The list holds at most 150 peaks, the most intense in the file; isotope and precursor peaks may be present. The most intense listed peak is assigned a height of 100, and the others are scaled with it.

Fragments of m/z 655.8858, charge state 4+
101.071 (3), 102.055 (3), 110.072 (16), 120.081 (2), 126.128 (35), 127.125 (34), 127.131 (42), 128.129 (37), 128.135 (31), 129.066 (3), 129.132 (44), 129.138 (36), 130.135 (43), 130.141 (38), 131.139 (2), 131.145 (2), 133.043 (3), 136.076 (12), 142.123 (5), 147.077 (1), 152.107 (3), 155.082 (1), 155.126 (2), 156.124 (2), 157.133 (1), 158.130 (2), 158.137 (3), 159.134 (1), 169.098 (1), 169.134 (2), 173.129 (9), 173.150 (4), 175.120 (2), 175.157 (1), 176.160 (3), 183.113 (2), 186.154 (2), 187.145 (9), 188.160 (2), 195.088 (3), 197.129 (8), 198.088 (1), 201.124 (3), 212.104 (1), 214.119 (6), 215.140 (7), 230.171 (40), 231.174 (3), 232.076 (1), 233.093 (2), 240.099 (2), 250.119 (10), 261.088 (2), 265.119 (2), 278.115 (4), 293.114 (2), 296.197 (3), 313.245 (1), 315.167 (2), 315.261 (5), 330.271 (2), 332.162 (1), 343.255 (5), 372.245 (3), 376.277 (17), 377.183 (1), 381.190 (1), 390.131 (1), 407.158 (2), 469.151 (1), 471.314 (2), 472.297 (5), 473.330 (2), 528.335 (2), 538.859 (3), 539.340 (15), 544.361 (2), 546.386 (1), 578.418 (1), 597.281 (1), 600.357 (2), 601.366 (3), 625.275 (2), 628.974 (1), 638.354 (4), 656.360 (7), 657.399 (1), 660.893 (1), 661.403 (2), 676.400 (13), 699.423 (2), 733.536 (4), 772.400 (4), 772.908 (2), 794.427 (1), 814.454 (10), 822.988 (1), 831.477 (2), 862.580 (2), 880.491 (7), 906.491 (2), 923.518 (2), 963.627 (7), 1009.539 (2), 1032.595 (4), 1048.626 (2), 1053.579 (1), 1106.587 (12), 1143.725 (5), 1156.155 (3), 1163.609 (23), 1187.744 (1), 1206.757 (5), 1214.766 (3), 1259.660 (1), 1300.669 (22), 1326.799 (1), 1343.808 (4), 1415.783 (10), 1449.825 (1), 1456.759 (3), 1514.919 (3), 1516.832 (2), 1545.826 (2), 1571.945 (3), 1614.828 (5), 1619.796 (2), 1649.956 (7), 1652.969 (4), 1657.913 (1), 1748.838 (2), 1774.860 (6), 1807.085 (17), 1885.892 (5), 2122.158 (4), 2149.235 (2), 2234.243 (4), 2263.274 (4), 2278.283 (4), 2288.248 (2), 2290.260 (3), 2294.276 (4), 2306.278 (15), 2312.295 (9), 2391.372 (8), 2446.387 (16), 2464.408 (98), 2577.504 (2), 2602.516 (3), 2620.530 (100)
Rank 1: (tmt)-IEQVDK(tmt)EDEITEK(tmt)K(tmt)
Est. probability: 0.90
Competing matches: none
PTMs: a TMT 6/10/11-plex tag on the N-terminus, a TMT 6/10/11-plex tag on K6, a TMT 6/10/11-plex tag on K13 and a TMT 6/10/11-plex tag on K14; Theoretical neutral mass: 2619.5142 Da; Error: -0.1 ppm; Explained intensity: 52%; Cleavages seen: 13 of 13; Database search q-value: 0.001; Neutral mass: 2619.514 Da
Ion assignments: p 2620.530, reporter ion 129.132, reporter ion 130.135, reporter ion 127.131, cleaved tag 230.171, reporter ion 130.141, reporter ion 128.129, reporter ion 129.138, reporter ion 126.128, reporter ion 127.125, reporter ion 128.135, y9 1807.085, y1 376.277, b8 1415.783, b5 814.454, y4 963.627, b1 343.255, b2 472.297, a1 315.261, y13 2278.283, y2 733.536, cleaved tag 13C 231.174, Q immonium 101.071, E immonium 102.055, y5++ 538.859, b3 600.357, y12 2149.235, reporter ion 131.139, reporter ion 131.145, b4 699.423, y3 862.580, y8 1449.825, b10 1657.913, y6-H2O 1187.744, y7++ 660.893

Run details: The biological material was derived from Homo sapiens. Sample conditions: strain: iPSC line with NKX2-1 GFP and SFTPC tdTomato reporters; material: iPSC-derived alveolar epithelial type 2 cells; genotype: doxycycline-inducible KRAS G12D in AAVS1; extract: whole proteome; tmt mix: doxycycline vs vehicle. Proteins were digested with trypsin. Instrument for these spectra: Q Exactive HF-X. The peak lists were processed by MaxQuant, which moves fragments of known charge to their 1+ m/z.